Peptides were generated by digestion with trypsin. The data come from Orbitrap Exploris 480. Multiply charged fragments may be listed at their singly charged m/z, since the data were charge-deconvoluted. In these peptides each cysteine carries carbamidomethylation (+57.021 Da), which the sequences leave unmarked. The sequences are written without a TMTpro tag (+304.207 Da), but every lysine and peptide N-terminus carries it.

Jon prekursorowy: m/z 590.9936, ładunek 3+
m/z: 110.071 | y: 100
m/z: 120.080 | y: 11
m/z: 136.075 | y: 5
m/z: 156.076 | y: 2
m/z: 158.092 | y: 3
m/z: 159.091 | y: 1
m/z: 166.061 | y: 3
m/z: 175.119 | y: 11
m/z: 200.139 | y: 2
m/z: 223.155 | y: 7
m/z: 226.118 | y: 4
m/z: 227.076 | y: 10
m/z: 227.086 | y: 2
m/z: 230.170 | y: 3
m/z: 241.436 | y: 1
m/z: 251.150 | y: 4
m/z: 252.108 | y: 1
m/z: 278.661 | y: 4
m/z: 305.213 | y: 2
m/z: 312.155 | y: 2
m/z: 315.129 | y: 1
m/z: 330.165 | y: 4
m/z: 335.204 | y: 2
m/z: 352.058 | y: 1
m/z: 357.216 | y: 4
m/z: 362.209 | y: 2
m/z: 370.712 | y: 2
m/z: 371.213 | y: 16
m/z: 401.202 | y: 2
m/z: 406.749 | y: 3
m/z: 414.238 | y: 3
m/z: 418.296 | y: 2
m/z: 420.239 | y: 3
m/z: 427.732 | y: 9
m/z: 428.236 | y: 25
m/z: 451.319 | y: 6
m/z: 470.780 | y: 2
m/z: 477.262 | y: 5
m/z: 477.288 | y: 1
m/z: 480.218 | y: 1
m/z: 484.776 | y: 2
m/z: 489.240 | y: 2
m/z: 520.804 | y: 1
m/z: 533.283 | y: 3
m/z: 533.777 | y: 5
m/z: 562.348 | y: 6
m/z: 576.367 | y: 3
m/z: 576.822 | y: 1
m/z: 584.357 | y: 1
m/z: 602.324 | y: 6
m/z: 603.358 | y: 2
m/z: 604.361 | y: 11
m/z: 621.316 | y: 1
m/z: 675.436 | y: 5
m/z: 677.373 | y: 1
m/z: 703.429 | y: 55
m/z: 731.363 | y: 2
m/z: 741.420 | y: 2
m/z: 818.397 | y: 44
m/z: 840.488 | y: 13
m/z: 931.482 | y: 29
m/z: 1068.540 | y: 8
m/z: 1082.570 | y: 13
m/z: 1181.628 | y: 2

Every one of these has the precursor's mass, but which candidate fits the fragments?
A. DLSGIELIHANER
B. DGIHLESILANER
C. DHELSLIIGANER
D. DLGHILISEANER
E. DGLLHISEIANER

E, which is DGLLHISEIANER.

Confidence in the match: 99%
Matched peaks: 110.071 (immonium H), 158.092 (y1-NH3), 175.119 (y1), 223.155 (internal-LH-CO), 251.150 (internal-LH), 305.213 (tag ion), 312.155 (internal-ISE-H2O), 315.129 (internal-ANE), 330.165 (internal-ISE), 401.202 (internal-SEIA), 420.239 (b1), 477.262 (b2), 477.288 (b6++), 489.240 (y4), 520.804 (b7++), 562.348 (a3), 602.324 (y5), 675.436 (a4), 703.429 (b4), 731.363 (y6), 818.397 (y7), 840.488 (b5), 931.482 (y8), 1068.540 (y9), 1181.628 (y10)